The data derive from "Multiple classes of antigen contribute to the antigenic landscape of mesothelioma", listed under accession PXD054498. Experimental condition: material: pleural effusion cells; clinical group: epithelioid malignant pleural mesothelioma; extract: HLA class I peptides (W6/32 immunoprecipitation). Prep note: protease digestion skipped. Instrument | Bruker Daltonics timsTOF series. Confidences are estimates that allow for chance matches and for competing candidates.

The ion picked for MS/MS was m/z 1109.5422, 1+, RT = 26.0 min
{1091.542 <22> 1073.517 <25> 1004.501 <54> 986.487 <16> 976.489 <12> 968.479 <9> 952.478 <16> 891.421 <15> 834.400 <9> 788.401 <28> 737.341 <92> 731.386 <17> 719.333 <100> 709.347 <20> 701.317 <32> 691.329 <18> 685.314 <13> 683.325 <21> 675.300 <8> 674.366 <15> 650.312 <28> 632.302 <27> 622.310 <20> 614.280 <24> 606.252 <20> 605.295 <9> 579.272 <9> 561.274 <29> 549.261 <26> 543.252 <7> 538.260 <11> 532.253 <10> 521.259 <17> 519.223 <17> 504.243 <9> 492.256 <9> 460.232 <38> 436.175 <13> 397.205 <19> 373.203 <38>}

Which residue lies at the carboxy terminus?
Serine, symbol S.

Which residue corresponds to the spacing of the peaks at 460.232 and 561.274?
The gap amounts to 101.042; the matching residue is threonine (T) at residue mass 101.048.

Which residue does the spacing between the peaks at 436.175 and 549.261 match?
The step is 113.086; leucine or isoleucine (L/I) has residue mass 113.084 and matches it.

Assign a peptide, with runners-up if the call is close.
1. SAYGGLTSPGLS	almost certain

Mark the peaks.
373.203 is y4+ | 436.175 is b5+ | 460.232 is y5+ | 521.259 is a6+ | 543.252 is y6-H2O+ | 549.261 is b6+ | 561.274 is y6+ | 622.310 is a7+ | 632.302 is b7-H2O+ | 650.312 is b7+ | 674.366 is y7+ | 709.347 is a8+ | 719.333 is b8-H2O+ | 731.386 is y8+ | 737.341 is b8+ | 788.401 is y9+ | 834.400 is b9+ | 891.421 is b10+ | 976.489 is a11+ | 986.487 is b11-H2O+ | 1004.501 is b11+ | 1091.542 is prec-H2O+

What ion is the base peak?
You are looking at b8-H2O+ at m/z 719.333, which corresponds to the first 8 residues (SAYGGLTS), charge 1+ after loss of water.

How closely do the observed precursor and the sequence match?
Theory gives m/z 1109.5473; the error is then -4.6 ppm.

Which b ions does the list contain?
b5, b6, b7, b8, b9, b10 and b11.